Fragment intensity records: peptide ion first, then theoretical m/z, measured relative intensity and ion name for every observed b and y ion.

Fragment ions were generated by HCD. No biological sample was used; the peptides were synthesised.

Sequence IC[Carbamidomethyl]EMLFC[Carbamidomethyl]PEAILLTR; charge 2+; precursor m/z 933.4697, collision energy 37
175.119;0.207 [y(1)+],274.122;0.445 [b(2)+],276.167;0.094 [y(2)+],389.251;0.109 [y(3)+],403.165;0.612 [b(3)+],456.779;0.006 [y(8)++]
502.335;0.168 [y(4)+],534.205;0.215 [b(4)+],536.795;0.011 [y(9)++],615.419;0.080 [y(5)+],647.289;0.015 [b(5)+],686.456;0.298 [y(6)+]
794.358;0.006 [b(6)+],815.499;0.042 [y(7)+],912.551;0.994 [y(8)+],1072.582;0.814 [y(9)+],1219.650;1.000 [y(10)+],1332.734;0.433 [y(11)+]
1463.775;0.209 [y(12)+],1592.818;0.177 [y(13)+],1752.848;0.015 [y(14)+]

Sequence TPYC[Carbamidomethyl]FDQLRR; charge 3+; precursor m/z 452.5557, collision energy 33
175.119;0.148 [y(1)+],199.108;0.064 [b(2)+],286.685;0.245 [y(4)++],344.198;0.029 [y(5)++],362.171;0.013 [b(3)+],417.733;0.144 [y(6)++]
497.748;0.597 [y(7)++],579.280;1.000 [y(8)++],627.806;0.405 [y(9)++],994.489;0.008 [y(7)+]

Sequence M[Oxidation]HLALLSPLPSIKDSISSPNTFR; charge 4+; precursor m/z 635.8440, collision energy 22
285.102;0.016 [b(2)+],317.669;0.214 [y(5)++],348.199;0.017 [b(6)++],361.185;0.051 [y(6)++],391.715;0.133 [b(7)++],404.701;0.033 [y(7)++]
440.241;0.211 [b(8)++],469.223;0.028 [b(4)+],496.784;0.118 [b(9)++],516.939;0.261 [y(14)+++],537.278;0.033 [y(4)+],545.310;0.017 [b(10)++]
582.307;0.108 [b(5)+],586.984;0.242 [y(16)+++],607.338;0.024 [b(17)+++],615.995;0.066 [y(17)+++],626.320;0.021 [y(11)++],634.331;0.179 [y(5)+]
682.862;0.027 [y(12)++],695.391;0.146 [b(6)+],721.363;0.053 [y(6)+],726.378;0.024 [y(13)++],774.904;1.000 [y(14)++],782.423;0.207 [b(7)+]
808.395;0.087 [y(7)+],810.445;0.060 [b(15)++],831.446;0.026 [y(15)++],866.987;0.035 [b(16)++],879.973;0.194 [y(16)++],910.503;0.023 [b(17)++]
923.489;0.042 [y(17)++],992.560;0.068 [b(9)+]

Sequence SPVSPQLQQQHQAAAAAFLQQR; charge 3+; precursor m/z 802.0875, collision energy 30
175.119;0.061 [y(1)+],185.092;0.278 [b(2)+],284.160;0.319 [b(3)+],303.178;0.023 [y(2)+],371.193;0.280 [b(4)+],431.236;0.057 [y(3)+]
544.320;0.026 [y(4)+],596.304;0.022 [b(6)+],615.815;0.027 [b(11)++],656.349;0.056 [y(12)++],679.844;0.042 [b(12)++],691.389;0.116 [y(5)+]
709.388;0.019 [b(7)+],715.363;0.063 [b(13)++],720.379;0.053 [y(13)++],750.881;0.029 [b(14)++],762.426;0.126 [y(6)+],784.408;0.101 [y(14)++]
821.918;0.021 [b(16)++],833.463;0.129 [y(7)+],848.437;0.059 [y(15)++],904.500;0.170 [y(8)+],904.979;0.130 [y(16)++],969.009;0.046 [y(17)++]
975.537;0.187 [y(9)+],1017.535;1.000 [y(18)++],1046.574;0.207 [y(10)+],1061.051;0.588 [y(19)++],1110.585;0.148 [y(20)++],1174.633;0.120 [y(11)+]
1311.692;0.061 [y(12)+]

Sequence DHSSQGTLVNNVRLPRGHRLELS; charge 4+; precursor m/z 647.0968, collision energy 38
106.050;0.193 [y(1)+],110.071;0.605 [Imm-H],219.134;0.045 [y(2)+],253.093;1.000 [b(2)+],340.125;0.139 [b(3)+],625.034;0.040 [y(16)+++]
677.724;0.122 [y(18)+++],720.410;0.129 [y(19)+++],749.421;0.350 [y(20)+++],778.431;0.612 [y(21)+++]

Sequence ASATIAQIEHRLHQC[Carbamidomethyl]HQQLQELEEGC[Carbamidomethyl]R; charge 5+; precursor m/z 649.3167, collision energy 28
159.076;0.475 [b(2)+],175.119;0.205 [y(1)+],230.114;0.056 [b(3)+],331.161;0.087 [b(4)+],335.150;0.079 [y(2)+],382.174;0.062 [y(6)++]
392.171;0.708 [y(3)+],521.214;1.000 [y(4)+],643.341;0.083 [b(7)+],704.017;0.225 [b(18)+++],741.711;0.182 [b(19)+++],763.340;0.331 [y(6)+]
784.398;0.318 [b(20)+++],827.412;0.446 [b(21)+++],865.107;0.082 [b(22)+++],867.412;0.115 [y(20)+++],892.383;0.252 [y(7)+],933.777;0.214 [y(22)+++]
971.472;0.068 [y(23)+++],991.492;0.095 [b(17)++],1020.441;0.198 [y(8)+],1055.522;0.107 [b(18)++],1133.526;0.095 [y(9)+],1240.614;0.059 [b(21)++]

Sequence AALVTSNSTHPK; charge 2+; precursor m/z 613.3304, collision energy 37
143.081;0.245 [b(2)+],147.113;0.036 [y(1)+],244.166;0.303 [y(2)+],256.166;0.870 [b(3)+],355.234;0.052 [b(4)+],381.224;0.167 [y(3)+]
385.693;0.020 [y(7)++],436.217;0.043 [y(8)++],456.282;0.018 [b(5)+],482.272;0.052 [y(4)+],485.751;0.020 [y(9)++],542.293;0.005 [y(10)++]
569.304;0.087 [y(5)+],683.347;0.147 [y(6)+],770.379;0.351 [y(7)+],871.427;1.000 [y(8)+],970.495;0.343 [y(9)+],982.495;0.004 [b(10)+]
1083.579;0.056 [y(10)+]

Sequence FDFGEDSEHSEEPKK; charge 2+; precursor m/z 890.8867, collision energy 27
263.103;0.110 [b(2)+],372.261;0.324 [y(3)+],501.303;0.080 [y(4)+],686.305;0.089 [y(12)++],717.378;0.163 [y(6)+],759.839;1.000 [y(13)++]
854.437;0.081 [y(7)+],1070.511;0.096 [y(9)+],1185.538;0.103 [y(10)+],1314.581;0.085 [y(11)+],1409.513;0.256 [b(12)+]

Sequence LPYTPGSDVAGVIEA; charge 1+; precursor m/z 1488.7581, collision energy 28
475.255;0.129 [b(4)+],831.388;0.263 [b(8)+],930.457;0.249 [b(9)+],1001.494;0.297 [b(10)+],1014.510;1.000 [y(11)+],1058.515;0.144 [b(11)+]
1115.558;0.202 [y(12)+],1157.584;0.688 [b(12)+],1270.668;0.355 [b(13)+],1399.710;0.158 [b(14)+]